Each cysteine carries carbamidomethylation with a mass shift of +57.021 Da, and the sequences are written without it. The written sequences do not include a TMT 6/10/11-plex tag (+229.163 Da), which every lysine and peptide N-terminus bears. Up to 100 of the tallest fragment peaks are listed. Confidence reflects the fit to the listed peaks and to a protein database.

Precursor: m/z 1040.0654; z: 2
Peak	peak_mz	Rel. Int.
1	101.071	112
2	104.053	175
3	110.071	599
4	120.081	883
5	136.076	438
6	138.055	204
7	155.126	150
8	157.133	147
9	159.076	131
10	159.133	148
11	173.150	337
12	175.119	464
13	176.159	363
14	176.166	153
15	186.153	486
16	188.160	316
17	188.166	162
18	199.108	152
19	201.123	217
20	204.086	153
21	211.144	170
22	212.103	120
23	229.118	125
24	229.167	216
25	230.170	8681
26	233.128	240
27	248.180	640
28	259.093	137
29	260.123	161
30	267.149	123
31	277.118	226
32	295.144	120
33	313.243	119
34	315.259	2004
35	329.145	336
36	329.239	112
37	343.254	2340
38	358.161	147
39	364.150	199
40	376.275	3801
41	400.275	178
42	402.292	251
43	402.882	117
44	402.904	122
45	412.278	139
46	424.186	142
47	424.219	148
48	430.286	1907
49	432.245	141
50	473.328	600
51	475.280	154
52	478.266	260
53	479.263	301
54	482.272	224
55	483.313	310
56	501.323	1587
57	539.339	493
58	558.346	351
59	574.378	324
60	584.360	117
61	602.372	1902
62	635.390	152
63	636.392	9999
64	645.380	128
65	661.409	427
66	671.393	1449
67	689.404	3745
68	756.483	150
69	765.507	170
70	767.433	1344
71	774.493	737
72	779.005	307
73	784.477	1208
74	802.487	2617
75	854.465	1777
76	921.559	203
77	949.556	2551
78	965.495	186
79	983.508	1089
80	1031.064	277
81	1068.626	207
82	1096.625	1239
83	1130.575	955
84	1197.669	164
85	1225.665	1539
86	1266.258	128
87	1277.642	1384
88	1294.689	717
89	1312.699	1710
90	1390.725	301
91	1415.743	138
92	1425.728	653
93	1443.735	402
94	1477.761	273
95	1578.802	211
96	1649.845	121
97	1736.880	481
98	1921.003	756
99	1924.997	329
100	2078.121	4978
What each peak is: y1 +K (376.275), y2 +Y (539.339), y3 +P (636.392), y4 +M (767.433), y5 +S (854.465), y6 +E (983.508), y7 +F (1130.575), y8 +F (1277.642), y9 +I (1390.725), y10 +S (1477.761), y11 +T (1578.802), y12 +A (1649.845), y13 +S (1736.880), b1 +I (343.254), b2 +S (430.286), b3 +A (501.323), b4 +T (602.372), b5 +S (689.404), b6 +I (802.487), b7 +F (949.556), b8 +F (1096.625), b9 +E (1225.665), b10 +S (1312.699), b11 +M (1443.735), y6-H2O (965.495), b2-H2O (412.278), b3-H2O (483.313), b4-H2O (584.360), b5-H2O (671.393), b6-H2O (784.477), b10-H2O (1294.689), b11-H2O (1425.728), a1 (315.259), a2 (402.292), a3 (473.328), a4 (574.378), a5 (661.409), a6 (774.493), a7 (921.559), a8 (1068.626), a9 (1197.669), a11 (1415.743), precursor-H2O++ (1031.064), int(SA) (159.076), int(SI) (201.123), int(SAT) (260.123), int(FF-CO) (267.149), int(FE) (277.118), int(FF) (295.144), int(FES) (364.150), int(FFE) (424.186), imm M (104.053), imm F (120.081), imm Y (136.076), cleaved tag (230.170)
Best candidate: ISATSIFFESMPYK
Probability correct: 0.99
Mods: only the fixed ones | Chemical formula: C92[13C]8H153N17[15N]2O26S | Calculated monoisotopic mass: 2078.1164 Da | Stretches of unproven order: none

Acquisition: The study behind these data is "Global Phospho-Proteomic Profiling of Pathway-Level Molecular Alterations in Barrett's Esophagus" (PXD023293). The sample was sourced from Homo sapiens. Conditions of this sample: material: esophageal biopsy; multiplexed: Barrett's esophagus, paired adjacent normal and non-Barrett's control biopsies. For digestion, trypsin was used. The spectra were recorded on Q Exactive HF-X. Note that fragments of known charge are reported as if singly charged.